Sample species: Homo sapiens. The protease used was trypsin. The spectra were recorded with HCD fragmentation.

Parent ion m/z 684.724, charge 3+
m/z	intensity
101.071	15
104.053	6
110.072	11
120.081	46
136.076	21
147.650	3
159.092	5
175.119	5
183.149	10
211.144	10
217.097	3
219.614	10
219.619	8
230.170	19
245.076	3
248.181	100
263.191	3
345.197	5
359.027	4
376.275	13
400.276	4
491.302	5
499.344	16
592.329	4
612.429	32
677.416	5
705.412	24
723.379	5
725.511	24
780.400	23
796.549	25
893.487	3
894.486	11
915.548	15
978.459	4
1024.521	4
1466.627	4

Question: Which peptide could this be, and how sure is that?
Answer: [TMT6plex]-TFNLPLLMLGGGGYTIR
Posterior probability: 0.99

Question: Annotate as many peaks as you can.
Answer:
175.119,y(1)
723.379,y(7)
780.400,y(8)
893.487,y(9)
1024.521,y(10)
592.329,b(3)
705.412,b(4)
915.548,b(6)
677.416,a(4)
104.053,M immonium
120.081,F immonium
136.076,Y immonium
230.170,intact tag